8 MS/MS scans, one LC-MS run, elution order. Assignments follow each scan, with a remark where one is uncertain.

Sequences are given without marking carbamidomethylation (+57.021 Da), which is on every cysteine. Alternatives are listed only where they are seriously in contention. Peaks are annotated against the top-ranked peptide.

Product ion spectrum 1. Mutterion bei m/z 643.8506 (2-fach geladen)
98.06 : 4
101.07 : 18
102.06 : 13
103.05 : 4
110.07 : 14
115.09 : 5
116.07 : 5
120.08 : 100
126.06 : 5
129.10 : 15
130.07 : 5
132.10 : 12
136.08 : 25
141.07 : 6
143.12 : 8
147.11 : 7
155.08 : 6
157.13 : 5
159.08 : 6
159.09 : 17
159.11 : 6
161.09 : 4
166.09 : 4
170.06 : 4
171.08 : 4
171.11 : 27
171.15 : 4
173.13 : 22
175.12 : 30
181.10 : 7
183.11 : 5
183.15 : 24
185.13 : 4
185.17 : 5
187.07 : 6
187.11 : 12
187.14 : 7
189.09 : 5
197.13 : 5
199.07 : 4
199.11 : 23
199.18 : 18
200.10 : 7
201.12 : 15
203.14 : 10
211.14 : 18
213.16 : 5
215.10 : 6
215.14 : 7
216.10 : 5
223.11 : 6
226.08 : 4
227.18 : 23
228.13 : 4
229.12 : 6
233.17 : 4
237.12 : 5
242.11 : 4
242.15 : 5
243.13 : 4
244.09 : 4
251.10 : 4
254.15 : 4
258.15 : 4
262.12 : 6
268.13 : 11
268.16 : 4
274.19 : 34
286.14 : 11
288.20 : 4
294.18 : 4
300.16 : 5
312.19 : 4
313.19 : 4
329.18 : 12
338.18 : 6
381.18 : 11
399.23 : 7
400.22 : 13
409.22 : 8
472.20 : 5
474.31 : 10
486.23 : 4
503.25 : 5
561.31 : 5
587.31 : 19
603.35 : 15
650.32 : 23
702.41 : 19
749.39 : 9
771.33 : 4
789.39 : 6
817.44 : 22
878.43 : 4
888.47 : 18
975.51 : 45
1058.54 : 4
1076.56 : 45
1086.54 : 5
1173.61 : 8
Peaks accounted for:
175.12  y(1) +R
288.20  y(2) +L
474.31  y(4) +SV
603.35  y(5) +E
702.41  y(6) +V
817.44  y(7) +D
409.22  y(7)^2
888.47  y(8) +A
975.51  y(9) +S
1076.56  y(10) +T
1173.61  y(11) +P
587.31  y(11)^2
211.14  b(2) +LP
312.19  b(3) +T
399.23  b(4) +S
400.22  y(7)-H2O^2
1058.54  y(10)-H2O
294.18  b(3)-H2O
183.15  a(2)
268.13  int. PTS-H2O
286.14  int. PTS
472.20  int. PTSAD
102.06  imm. E
First choice: LPTSADVESVLR
Probability: 99%
Runners-up: none close
Modified residues: none
Monoisotopic mass: 1285.6878 Da
Share of listed intensity explained: 33%

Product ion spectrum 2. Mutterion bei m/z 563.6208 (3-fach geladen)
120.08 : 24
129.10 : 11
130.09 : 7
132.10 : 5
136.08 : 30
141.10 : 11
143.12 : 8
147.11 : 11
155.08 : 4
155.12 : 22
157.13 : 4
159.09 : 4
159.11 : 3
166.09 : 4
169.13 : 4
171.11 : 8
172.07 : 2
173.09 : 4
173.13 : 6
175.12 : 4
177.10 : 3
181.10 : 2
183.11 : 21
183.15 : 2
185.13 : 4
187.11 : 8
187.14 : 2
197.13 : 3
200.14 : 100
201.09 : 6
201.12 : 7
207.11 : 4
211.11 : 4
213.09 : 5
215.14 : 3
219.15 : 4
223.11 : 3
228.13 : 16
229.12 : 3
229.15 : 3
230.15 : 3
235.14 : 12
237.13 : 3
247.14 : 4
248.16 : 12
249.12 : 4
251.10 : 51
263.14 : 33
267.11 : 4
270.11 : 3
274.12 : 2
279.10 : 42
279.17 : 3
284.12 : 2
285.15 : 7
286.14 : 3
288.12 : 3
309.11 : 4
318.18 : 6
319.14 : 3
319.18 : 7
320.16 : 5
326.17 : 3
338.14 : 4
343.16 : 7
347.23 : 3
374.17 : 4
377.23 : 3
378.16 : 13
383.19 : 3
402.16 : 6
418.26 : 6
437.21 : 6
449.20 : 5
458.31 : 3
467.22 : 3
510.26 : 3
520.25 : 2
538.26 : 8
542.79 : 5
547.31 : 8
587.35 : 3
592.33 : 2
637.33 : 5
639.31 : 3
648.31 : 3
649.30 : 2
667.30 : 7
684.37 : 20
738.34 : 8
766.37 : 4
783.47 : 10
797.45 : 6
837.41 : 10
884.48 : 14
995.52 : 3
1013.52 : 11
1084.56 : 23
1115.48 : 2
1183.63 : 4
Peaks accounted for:
147.11  y(1) +K
248.16  y(2) +T
347.23  y(3) +V
418.26  y(4) +A
547.31  y(5) +E
684.37  y(6) +H
797.45  y(7) +I
884.48  y(8) +S
1013.52  y(9) +E
1084.56  y(10) +A
542.79  y(10)^2
1183.63  y(11) +V
228.13  b(2) +NI
343.16  b(3) +D
129.10  y(1)-H2O
130.09  y(1)-NH3
230.15  y(2)-H2O
201.12  y(4)-NH3^2
995.52  y(9)-H2O
211.11  b(2)-NH3
200.14  a(2)
270.11  int. AES-H2O
288.12  int. AES
338.14  int. HEA
378.16  int. DYV
437.21  int. HEAV
449.20  int. DYVA
467.22  int. ESIH
136.08  imm. Y
First choice: NIDYVAESIHEAVTK
Probability: 99%
Runners-up: none close
Modified residues: none
Monoisotopic mass: 1687.8417 Da
Share of listed intensity explained: 42%

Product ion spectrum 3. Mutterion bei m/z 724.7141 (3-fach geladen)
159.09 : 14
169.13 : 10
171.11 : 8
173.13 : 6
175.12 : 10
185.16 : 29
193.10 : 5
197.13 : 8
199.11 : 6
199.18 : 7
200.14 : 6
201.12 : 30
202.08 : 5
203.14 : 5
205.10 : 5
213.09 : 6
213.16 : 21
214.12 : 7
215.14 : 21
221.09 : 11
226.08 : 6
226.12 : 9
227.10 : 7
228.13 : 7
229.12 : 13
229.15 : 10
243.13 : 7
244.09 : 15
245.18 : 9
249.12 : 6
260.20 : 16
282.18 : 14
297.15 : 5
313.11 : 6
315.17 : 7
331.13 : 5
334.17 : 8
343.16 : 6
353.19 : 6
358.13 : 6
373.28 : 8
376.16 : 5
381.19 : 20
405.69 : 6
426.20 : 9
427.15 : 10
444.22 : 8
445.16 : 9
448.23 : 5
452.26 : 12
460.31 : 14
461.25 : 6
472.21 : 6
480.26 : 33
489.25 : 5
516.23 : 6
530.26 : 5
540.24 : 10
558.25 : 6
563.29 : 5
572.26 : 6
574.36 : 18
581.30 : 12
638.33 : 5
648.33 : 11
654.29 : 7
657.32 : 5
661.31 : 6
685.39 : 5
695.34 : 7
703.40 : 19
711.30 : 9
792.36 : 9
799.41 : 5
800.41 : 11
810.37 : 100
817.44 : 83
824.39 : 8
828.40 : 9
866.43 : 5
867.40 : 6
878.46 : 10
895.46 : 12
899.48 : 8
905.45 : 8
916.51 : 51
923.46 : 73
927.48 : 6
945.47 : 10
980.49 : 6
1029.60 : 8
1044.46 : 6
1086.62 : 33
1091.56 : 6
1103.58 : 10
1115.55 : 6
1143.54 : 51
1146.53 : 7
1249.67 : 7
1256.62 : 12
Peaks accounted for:
260.20  y(2) +IK
373.28  y(3) +L
460.31  y(4) +S
574.36  y(5) +N
703.40  y(6) +E
817.44  y(7) +N
916.51  y(8) +V
1029.60  y(9) +L
1086.62  y(10) +G
1249.67  y(11) +Y
381.19  b(4)
480.26  b(5) +V
581.30  b(6) +T
638.33  b(7) +G
695.34  b(8) +G
810.37  b(9) +D
405.69  b(9)^2
923.46  b(10) +I
1143.54  b(12) +YG
1256.62  b(13) +L
685.39  y(6)-H2O
800.41  y(7)-NH3
899.48  y(8)-NH3
226.12  b(3)-H2O
563.29  b(6)-H2O
792.36  b(9)-H2O
905.45  b(10)-H2O
452.26  a(5)
895.46  a(10)
1115.55  a(12)
171.11  int. GL
173.13  int. VT-CO
185.16  int. LV-CO
193.10  int. YG-CO
201.12  int. VT
202.08  int. NS
213.16  int. LV
214.12  int. VN
221.09  int. YG
226.08  int. NE-H2O
229.12  int. DI
244.09  int. NE
297.15  int. NSL-H2O
313.11  int. ENS-H2O
315.17  int. NSL
331.13  int. ENS
334.17  int. IYG
343.16  int. VNE
358.13  int. NEN
445.16  int. NENS
First choice: VGSHVTGGDIYGLVNENSLIK
Probability: 99%
Runners-up: none close
Modified residues: none
Monoisotopic mass: 2171.1222 Da
Share of listed intensity explained: 70%

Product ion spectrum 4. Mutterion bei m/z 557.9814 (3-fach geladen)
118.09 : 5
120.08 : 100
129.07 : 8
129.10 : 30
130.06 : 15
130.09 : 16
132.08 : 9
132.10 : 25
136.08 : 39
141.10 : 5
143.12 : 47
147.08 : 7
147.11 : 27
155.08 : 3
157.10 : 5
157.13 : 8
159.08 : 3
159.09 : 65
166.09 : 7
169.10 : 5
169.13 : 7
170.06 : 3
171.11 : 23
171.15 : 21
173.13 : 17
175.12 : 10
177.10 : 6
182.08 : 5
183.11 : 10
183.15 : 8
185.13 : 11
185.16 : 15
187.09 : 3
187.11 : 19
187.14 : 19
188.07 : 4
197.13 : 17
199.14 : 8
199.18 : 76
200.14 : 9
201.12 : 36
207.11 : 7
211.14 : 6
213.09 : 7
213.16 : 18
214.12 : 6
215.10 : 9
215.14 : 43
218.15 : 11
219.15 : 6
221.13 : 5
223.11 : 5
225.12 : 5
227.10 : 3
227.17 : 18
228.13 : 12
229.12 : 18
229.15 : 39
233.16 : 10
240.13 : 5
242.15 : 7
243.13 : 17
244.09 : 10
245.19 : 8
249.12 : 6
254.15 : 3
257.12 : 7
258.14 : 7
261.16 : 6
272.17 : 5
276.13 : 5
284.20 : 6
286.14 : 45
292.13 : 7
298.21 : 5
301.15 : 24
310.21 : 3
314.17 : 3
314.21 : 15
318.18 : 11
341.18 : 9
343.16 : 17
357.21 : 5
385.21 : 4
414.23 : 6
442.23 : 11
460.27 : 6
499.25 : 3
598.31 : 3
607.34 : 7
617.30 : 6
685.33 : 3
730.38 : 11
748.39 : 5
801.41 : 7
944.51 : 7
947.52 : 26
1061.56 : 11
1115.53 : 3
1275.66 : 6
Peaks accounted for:
147.11  y(1) +K
218.15  y(2) +A
460.27  y(4) +EI
607.34  y(5) +F
947.52  y(8) +PDK
1061.56  y(9) +N
1275.66  y(11) +DV
227.17  b(2) +II
284.20  b(3) +G
129.10  y(1)-H2O
130.09  y(1)-NH3
200.14  y(2)-H2O
201.12  y(2)-NH3
314.21  y(3)-NH3
598.31  b(11)-NH3^2
199.18  a(2)
286.14  int. GID
314.17  int. EIA
341.18  int. PDK
442.23  int. IDVN
730.38  int. PDKFEI
120.08  imm. F
First choice: IIGIDVNPDKFEIAK
Probability: 99%
Runners-up: none close
Modified residues: none
Monoisotopic mass: 1670.9243 Da
Share of listed intensity explained: 36%

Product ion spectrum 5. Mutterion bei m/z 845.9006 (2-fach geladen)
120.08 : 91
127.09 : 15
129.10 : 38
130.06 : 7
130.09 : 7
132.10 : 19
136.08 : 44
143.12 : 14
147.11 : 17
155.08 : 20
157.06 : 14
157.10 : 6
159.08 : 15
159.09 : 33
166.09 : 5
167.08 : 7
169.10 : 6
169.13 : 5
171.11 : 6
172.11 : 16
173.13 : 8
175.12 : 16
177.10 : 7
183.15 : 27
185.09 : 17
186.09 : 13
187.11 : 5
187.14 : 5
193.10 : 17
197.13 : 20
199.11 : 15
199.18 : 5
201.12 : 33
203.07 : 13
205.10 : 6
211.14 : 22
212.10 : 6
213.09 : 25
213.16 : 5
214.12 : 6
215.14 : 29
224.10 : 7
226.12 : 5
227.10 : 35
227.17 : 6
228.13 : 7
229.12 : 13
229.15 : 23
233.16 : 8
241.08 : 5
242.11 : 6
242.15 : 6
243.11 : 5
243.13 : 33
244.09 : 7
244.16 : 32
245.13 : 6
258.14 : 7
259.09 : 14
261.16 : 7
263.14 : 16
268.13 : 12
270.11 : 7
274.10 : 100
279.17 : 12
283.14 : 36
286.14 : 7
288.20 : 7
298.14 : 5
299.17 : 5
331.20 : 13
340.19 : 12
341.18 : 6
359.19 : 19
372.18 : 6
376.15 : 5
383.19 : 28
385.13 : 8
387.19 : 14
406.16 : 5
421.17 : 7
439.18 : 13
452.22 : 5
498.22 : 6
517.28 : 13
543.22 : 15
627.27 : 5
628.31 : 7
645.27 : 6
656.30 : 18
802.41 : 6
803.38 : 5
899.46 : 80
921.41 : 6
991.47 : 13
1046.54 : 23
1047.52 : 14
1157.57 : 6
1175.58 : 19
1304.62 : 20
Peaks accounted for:
147.11  y(1) +K
244.16  y(2) +P
517.28  y(4) +CL
802.41  y(7) +GLD
899.46  y(8) +P
1046.54  y(9) +F
1175.58  y(10) +E
1304.62  y(11) +E
159.08  b(2) +TG
274.10  b(3) +D
387.19  b(4) +I
645.27  b(6) +EE
129.10  y(1)-H2O
130.09  y(1)-NH3
1157.57  y(10)-H2O
498.22  b(5)-H2O
627.27  b(6)-H2O
359.19  a(4)
286.14  int. GDI
372.18  int. IEE
383.19  int. PGLD
543.22  int. PGLDC
656.30  int. PGLDCL
120.08  imm. F
First choice: TGDIEEFPGLDCLPK
Probability: 99%
Runners-up: none close
Modified residues: only the fixed ones
Monoisotopic mass: 1689.7920 Da
Share of listed intensity explained: 39%

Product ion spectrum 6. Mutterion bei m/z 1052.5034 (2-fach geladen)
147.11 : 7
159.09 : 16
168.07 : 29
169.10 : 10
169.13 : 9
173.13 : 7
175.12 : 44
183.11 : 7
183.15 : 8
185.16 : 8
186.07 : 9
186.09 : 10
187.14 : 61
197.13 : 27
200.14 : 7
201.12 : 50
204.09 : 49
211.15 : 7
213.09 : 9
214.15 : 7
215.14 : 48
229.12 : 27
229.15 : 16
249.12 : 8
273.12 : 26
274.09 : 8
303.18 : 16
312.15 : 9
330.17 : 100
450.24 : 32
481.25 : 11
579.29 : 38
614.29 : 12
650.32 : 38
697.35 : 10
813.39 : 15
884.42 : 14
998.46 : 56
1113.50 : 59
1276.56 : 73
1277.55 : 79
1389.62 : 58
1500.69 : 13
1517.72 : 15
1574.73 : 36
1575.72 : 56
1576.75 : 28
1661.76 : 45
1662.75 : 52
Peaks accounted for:
175.12  y(1) +R
303.18  y(2) +Q
450.24  y(3) +F
579.29  y(4) +E
650.32  y(5) +A
813.39  y(6) +Y
884.42  y(7) +A
998.46  y(8) +N
1113.50  y(9) +D
1276.56  y(10) +Y
1389.62  y(11) +L
1574.73  y(13) +GQ
1661.76  y(14) +S
215.14  b(2) +TL
330.17  b(3) +D
197.13  b(2)-H2O
312.15  b(3)-H2O
697.35  b(7)-H2O
187.14  a(2)
173.13  int. LS-CO
183.11  int. LS-H2O
201.12  int. LS
229.12  int. LD
273.12  int. SGQ
1575.72  y(13) M+1
1662.75  y(14) M+1
First choice: TLDLSGQLYDNAYAEFQR
Probability: 99%
Runners-up: none close
Modified residues: none
Monoisotopic mass: 2102.9909 Da
Share of listed intensity explained: 73%

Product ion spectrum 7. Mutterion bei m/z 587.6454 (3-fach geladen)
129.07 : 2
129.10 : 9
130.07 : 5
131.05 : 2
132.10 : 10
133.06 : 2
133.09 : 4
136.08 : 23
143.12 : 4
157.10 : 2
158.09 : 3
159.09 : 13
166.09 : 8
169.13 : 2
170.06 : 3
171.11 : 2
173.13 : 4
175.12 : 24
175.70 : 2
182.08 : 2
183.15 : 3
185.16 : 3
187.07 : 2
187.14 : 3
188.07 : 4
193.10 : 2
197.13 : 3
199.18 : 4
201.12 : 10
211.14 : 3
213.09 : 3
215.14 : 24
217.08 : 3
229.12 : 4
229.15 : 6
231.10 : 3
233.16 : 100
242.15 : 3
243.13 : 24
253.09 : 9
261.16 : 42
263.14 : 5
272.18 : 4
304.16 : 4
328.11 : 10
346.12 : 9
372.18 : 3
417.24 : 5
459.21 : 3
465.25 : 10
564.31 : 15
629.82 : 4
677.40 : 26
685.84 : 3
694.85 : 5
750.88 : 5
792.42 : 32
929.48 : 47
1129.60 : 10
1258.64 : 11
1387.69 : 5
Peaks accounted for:
175.12  y(1) +R
304.16  y(2) +E
417.24  y(3) +L
564.31  y(4) +F
677.40  y(5) +I
792.42  y(6) +D
929.48  y(7) +H
465.25  y(7)^2
1129.60  y(9) +SI
1258.64  y(10) +E
629.82  y(10)^2
1387.69  y(11) +E
750.88  y(12)^2 +I
261.16  b(2) +LF
158.09  y(1)-NH3
685.84  y(11)-NH3^2
233.16  a(2)
173.13  int. SI-CO
201.12  int. SI
215.14  int. IE-CO
217.08  int. ES
229.12  int. DI
243.13  int. IE
253.09  int. HD
328.11  int. EES-H2O
346.12  int. EES
372.18  int. IEE
459.21  int. IEES
First choice: LFIEESIHDIFLER
Probability: 99%
Runners-up: none close
Modified residues: none
Monoisotopic mass: 1759.9145 Da
Share of listed intensity explained: 75%

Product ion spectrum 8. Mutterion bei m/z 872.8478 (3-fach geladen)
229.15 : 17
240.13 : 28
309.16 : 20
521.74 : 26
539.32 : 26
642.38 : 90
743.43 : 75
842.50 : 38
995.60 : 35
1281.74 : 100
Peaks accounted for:
642.38  y(6)
743.43  y(7) +T
842.50  y(8) +V
1281.74  y(13)
995.60  b(11)
240.13  int. PAA
539.32  int. PAASLV
First choice: LGALQLLSAGAIAGVPAASLVTPADVIK
Probability: 60%
Runners-up: none of these, 40%

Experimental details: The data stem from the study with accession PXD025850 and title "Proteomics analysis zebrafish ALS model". Source organism: Danio rerio. The peptides come from proteins digested with trypsin. Analysis was carried out on Q Exactive.